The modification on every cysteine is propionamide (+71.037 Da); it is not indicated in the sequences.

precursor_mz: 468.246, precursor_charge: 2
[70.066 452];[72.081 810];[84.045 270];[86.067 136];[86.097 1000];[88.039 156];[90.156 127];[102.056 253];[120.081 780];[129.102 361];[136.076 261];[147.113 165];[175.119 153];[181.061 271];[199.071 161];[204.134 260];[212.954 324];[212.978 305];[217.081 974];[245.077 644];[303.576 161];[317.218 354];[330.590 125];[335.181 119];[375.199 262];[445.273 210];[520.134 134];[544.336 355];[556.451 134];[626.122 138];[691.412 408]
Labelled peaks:
y1 +K: 147.113
y2 +G: 204.134
y3 +I: 317.218
y4 +Q: 445.273
y6 +FV: 691.412
b2 +DE: 245.077
y1-H2O: 129.102
a1: 88.039
a2: 217.081
int(FVQ): 375.199
imm. V: 72.081
imm. E-H2O: 84.045
imm. L/I: 86.097
imm. E: 102.056
imm. F: 120.081
Call: DEFVQIGK [confident, 99%]
Modifications: none; Elemental formula: C42H66N10O14; Intensity explained: 67%; Cleavages seen: 5 of 7; Protein's organism: Bos taurus; Order not shown by the fragments: D1-E2, F3-V4

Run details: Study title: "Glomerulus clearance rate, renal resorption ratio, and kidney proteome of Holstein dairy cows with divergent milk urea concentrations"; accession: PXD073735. The sample derives from Bos taurus. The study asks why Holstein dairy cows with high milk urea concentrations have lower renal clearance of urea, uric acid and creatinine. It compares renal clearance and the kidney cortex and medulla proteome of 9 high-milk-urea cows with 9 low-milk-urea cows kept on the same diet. The sample: strain: German Holstein; material: kidney cortex and medulla; medium: total mixed ration, 15% crude protein. Digestion protease: trypsin. Mass spectrometer: Q Exactive HF.